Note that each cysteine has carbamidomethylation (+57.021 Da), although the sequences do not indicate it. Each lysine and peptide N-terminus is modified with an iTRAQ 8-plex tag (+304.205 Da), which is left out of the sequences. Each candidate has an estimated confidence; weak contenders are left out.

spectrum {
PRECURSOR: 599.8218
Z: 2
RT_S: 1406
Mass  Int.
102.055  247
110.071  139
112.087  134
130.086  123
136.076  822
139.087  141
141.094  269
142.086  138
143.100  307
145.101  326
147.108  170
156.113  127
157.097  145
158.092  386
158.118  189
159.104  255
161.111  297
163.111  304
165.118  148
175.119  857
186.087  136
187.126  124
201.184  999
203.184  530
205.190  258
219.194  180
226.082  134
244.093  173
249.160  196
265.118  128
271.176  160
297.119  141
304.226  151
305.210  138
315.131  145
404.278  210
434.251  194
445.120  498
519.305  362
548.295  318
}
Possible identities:
  ENAEYLR | 98%
Molecular formula: C45[13C]7H83N14[15N]O17
Error: -0.5 ppm
Matched intensity: 33%
Residues whose order the peaks leave open: A3-L6
Annotation: 175.119 (y1), 136.076 (Y immonium), 158.092 (y1-NH3), 548.295 (b2), 102.055 (E immonium), 434.251 (b1), 271.176 (y2-NH3), 315.131 (int. NAE), 297.119 (int. NAE-H2O), 305.210 (cleaved tag), 112.087 (R-NH3 immonium)

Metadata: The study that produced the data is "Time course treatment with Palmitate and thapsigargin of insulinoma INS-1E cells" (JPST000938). This sample is of Rattus rattus origin. Sample details: material: INS-1E insulinoma cells; strain: INS-1E. The digestion used trypsin. Measured on LTQ Orbitrap Velos (HCD).